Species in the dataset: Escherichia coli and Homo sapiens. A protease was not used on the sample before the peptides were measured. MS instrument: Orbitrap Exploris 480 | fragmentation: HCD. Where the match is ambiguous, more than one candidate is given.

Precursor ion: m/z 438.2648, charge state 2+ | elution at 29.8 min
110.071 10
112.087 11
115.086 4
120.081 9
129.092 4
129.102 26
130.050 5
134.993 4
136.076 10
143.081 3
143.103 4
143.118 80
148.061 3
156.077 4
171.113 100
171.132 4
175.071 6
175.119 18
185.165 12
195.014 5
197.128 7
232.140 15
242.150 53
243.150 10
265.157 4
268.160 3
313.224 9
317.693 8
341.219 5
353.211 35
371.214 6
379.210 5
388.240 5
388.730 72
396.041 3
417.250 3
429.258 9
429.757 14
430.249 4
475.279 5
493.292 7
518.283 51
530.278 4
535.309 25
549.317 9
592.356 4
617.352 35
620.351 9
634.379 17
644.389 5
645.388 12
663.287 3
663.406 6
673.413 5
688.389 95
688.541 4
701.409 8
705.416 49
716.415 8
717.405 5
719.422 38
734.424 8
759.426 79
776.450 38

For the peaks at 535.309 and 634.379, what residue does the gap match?
Observed difference: 99.070. Matching residue: valine (V). Residue mass: 99.068.

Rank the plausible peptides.
VAAVFRGR
Confidence in the match: 0.99
Alternatives: none found

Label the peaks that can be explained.
imm(R-NH3) 112.087 | AA-CO internal 115.086 | imm(F) 120.081 | AA internal 143.081 | a2 143.118 | b2 171.113 | y1 175.119 | y2 232.140 | b3 242.150 | y4²⁺ 268.160 | a4 313.224 | y5²⁺ 317.693 | b4 341.219 | y6²⁺ 353.211 | y3-NH3 371.214 | y3 388.240 | y7²⁺ 388.730 | p-H2O²⁺ 429.258 | y4-NH3 518.283 | y4 535.309 | y5-NH3 617.352 | y5 634.379 | b6 644.389 | a7 673.413 | y6-NH3 688.389 | b7 701.409 | y6 705.416 | y7-NH3 759.426 | y7 776.450